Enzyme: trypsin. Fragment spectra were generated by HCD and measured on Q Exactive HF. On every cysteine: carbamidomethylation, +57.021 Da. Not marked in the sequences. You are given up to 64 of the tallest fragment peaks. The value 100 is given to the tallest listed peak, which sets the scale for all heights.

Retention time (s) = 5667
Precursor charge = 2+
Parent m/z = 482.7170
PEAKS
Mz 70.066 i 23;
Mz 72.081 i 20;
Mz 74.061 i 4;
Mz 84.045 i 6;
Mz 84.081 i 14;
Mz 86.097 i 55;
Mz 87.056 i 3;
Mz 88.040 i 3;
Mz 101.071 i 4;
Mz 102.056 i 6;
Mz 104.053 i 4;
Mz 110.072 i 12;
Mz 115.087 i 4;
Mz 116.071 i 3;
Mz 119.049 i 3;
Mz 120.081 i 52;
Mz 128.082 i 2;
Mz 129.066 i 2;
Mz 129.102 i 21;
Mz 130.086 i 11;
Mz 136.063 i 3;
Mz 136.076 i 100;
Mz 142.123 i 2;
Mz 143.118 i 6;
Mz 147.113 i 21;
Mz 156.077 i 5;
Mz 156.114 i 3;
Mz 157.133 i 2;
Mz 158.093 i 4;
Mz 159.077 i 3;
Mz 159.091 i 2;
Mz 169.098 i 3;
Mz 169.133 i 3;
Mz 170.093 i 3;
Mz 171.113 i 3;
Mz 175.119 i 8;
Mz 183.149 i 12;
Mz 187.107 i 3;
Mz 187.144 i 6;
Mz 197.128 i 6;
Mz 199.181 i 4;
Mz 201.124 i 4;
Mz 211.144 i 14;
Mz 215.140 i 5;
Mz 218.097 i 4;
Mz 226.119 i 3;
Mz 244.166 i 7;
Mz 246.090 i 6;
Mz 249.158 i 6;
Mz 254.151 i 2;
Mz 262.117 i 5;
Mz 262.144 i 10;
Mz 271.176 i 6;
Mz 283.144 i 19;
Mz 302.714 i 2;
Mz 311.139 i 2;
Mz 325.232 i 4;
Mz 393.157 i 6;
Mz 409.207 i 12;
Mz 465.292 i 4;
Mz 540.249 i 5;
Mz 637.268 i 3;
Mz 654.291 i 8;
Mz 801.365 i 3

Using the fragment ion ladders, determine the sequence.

In neutral form, the 2+ precursor at m/z 482.7170 has a mass of 963.419 Da.

From the C-terminus, the y series, with water plus one proton (19.018) as its origin:
y1 147.113: +128.095 = K
y2 262.144: +115.031 = D
y3 409.207: +147.063 = F
y4 540.249: +131.042 = M
y5 654.291: +114.042 = N
y6 801.365: +147.074 = F
The whole peptide (MH+) lies 163.06 above the last y ion, matching Y

Answer: the peptide is YFNMFDK, with calculated mass 963.416 Da.

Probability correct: 0.99
Identified fragments:
147.113	y(1)
262.144	y(2)
409.207	y(3)
540.249	y(4)
654.291	y(5)
801.365	y(6)
311.139	b(2)
129.102	y(1)-H2O
130.086	y(1)-NH3
262.117	y(4)-NH3++
637.268	y(5)-NH3
283.144	a(2)
218.097	int(NM-CO)
246.090	int(NM)
393.157	int(FNM)
84.081	imm. K-NH3
87.056	imm. N
88.040	imm. D
104.053	imm. M
120.081	imm. F
136.076	imm. Y